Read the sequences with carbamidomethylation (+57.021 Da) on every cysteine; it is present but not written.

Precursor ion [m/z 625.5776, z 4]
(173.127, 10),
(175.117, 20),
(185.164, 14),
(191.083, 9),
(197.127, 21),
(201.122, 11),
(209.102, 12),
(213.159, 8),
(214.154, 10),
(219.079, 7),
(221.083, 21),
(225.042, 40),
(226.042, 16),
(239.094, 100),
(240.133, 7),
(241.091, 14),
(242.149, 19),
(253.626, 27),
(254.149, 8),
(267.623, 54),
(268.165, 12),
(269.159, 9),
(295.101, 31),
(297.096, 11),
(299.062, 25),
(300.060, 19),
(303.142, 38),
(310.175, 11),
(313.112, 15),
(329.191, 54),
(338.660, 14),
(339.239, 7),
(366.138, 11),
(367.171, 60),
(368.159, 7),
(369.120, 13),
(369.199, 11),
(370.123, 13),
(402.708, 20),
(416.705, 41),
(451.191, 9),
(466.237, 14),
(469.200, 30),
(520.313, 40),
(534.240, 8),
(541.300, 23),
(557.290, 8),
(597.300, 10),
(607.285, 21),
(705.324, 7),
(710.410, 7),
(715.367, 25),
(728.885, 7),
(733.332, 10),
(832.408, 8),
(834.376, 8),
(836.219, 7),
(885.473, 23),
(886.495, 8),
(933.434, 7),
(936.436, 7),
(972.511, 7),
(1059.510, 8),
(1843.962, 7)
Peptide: HASTHAAGVVISEGPLTDHVPLYK
ID confidence: fairly high, 90%
Modifications: none; Monoisotopic mass: 2498.2918 Da; Share of listed intensity explained: 28%; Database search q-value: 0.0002; Protein: DNA polymerase III subunit alpha (dnaE, A0A0K2GC83); Species: Nitrospira moscoviensis; Precursor neutral mass: 2498.281 Da
Explained peaks: b2 = 209.102, b5(2+) = 267.623, b6(2+) = 303.142, y2 = 310.175, b7(2+) = 338.660, b8(2+) = 367.171, b9(2+) = 416.705, b10(2+) = 466.237, y4 = 520.313, b5 = 534.240, b12-18(2+) = 557.290, b8 = 733.332, b9 = 832.408, y8 = 972.511
Likely interfering peptide: AVPVGIGTLDPGR/2 at m/z 626.35, with y1 = 175.117, b3 = 268.165, y3 = 329.191, y7 = 715.367, y9 = 885.473

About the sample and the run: Sample organism: Nitrospira moscoviensis. The sample: run type: fraction series; strain: M-1; genome: NZ_CP011801.1; material: cells; medium: NOB mineral salts medium with nitrite; setting: membrane bioreactor, steady state; extract: soluble protein fraction, high pH reversed-phase fractionated; fraction: high pH fraction 5. Proteins were digested with trypsin. Data were collected on Q Exactive.